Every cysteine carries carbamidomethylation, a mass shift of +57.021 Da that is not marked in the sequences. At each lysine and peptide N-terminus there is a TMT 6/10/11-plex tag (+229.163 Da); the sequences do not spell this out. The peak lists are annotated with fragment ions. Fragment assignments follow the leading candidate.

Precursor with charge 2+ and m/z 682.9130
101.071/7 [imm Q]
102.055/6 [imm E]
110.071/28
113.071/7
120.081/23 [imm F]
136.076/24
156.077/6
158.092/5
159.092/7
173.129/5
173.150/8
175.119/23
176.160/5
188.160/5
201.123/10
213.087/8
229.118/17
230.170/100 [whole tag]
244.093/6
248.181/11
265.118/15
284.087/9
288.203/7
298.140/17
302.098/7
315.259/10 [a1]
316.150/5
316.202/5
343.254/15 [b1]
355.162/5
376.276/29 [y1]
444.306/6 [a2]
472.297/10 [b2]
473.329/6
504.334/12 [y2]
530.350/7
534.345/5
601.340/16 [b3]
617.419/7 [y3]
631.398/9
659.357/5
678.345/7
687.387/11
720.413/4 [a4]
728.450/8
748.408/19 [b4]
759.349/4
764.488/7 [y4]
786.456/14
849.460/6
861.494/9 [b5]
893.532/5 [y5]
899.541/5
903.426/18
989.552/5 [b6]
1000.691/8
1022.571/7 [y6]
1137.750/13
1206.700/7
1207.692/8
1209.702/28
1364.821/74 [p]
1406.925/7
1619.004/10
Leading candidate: IEEFIQK (confidence 0.85) / LEEFLQK (confidence 0.10)
Formula: C58[13C]8H107N11[15N]2O17
Error: -0.2 ppm
Share of listed intensity explained: 46%
Observed mass: 1363.811 Da
Order not fixed by the main ion series: none

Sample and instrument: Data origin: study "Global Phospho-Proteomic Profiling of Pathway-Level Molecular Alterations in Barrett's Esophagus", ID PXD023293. The sample was prepared from Homo sapiens. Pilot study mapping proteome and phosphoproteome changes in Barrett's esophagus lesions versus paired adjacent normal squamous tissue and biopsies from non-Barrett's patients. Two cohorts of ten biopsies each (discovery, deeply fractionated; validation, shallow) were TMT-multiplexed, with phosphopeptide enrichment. Recorded for this sample: material: esophageal biopsy; multiplexed: Barrett's esophagus, paired adjacent normal and non-Barrett's control biopsies. Protein digestion was performed with trypsin. Measured on Q Exactive HF-X. Where isotope peaks gave a fragment's charge, it was converted to its singly charged m/z.